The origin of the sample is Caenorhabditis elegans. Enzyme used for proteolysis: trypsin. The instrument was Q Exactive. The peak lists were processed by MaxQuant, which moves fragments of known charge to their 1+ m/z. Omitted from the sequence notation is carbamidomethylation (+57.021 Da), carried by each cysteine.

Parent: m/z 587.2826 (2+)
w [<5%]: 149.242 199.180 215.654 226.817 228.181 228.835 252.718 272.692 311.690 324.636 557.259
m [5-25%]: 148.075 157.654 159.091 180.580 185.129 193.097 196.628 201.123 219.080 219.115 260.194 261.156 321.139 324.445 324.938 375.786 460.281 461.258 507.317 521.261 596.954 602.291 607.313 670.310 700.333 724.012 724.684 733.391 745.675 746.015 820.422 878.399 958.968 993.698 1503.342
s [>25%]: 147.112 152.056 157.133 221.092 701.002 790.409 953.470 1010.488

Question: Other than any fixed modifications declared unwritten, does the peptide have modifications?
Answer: No modifications to list.

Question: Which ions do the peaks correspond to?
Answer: 147.112 [y1], 157.133 [internal-AI-CO], 159.091 [imm. W], 185.129 [internal-AI], 193.097 [a2], 221.092 [b2], 260.194 [y2], 460.281 [y4], 733.391 [y6], 790.409 [y7], 953.470 [y8], 1010.488 [y9]

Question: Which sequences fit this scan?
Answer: YGYGSWEAIK
Probability correct: 99%
Competing matches: none in contention

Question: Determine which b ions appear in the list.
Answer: b2.

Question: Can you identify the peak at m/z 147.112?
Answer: mz=147.112; ion=y1; description=the last residue (K), charge 1+